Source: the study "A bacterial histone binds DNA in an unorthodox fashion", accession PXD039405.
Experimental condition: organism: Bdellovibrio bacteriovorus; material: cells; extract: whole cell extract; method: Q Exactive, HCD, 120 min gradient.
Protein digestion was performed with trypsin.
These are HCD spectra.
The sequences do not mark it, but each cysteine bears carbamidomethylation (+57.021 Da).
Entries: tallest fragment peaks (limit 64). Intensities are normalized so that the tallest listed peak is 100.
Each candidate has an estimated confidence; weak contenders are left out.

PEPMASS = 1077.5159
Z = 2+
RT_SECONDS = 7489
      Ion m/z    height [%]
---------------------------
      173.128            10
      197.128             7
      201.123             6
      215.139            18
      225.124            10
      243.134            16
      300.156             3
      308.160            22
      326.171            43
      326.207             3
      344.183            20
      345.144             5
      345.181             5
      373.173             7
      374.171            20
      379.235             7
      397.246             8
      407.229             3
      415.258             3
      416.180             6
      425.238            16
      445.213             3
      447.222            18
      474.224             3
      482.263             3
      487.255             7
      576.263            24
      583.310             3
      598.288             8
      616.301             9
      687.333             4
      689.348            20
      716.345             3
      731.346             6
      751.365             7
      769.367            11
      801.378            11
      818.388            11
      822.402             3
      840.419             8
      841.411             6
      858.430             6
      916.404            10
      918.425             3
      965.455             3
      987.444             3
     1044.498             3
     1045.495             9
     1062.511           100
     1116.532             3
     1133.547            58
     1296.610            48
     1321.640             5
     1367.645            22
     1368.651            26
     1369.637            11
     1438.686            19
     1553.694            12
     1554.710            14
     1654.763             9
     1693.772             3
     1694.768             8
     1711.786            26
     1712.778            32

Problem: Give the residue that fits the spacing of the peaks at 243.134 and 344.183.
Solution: Difference 101.049, in line with threonine (T) (residue mass 101.048).

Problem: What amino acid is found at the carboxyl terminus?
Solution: Residue: lysine (K).

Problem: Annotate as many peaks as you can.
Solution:
- 447.222: y4
- 576.263: y5 +E
- 689.348: y6 +I
- 818.388: y7 +E
- 965.455: y8 +F
- 1062.511: y9 +P
- 1133.547: y10 +A
- 1296.610: y11 +Y
- 1367.645: y12 +A
- 1438.686: y13 +A
- 1654.763: y15 +TD
- 1711.786: y16 +G
- 243.134: b2 +EL
- 344.183: b3 +T
- 716.345: b7
- 858.430: b9 +AA
- 1044.498: y9-H2O
- 1045.495: y9-NH3
- 1116.532: y10-NH3
- 1693.772: y16-H2O
- 1694.768: y16-NH3
- 225.124: b2-H2O
- 326.171: b3-H2O
- 425.238: b4-H2O
- 482.263: b5-H2O
- 583.310: b6-H2O
- 769.367: b8-H2O
- 840.419: b9-H2O
- 215.139: a2
- 173.128: int(TV-CO)
- 201.123: int(TV)
- 373.173: int(VGTD)
- 374.171: int(PFE)
- 487.255: int(PFEI)
- 616.301: int(PFEIE)
- 1368.651: y12 13C
- 1712.778: y16 13C

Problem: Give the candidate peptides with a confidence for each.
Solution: ELTVGTDAAYAPFEIENADK
Confidence: 0.99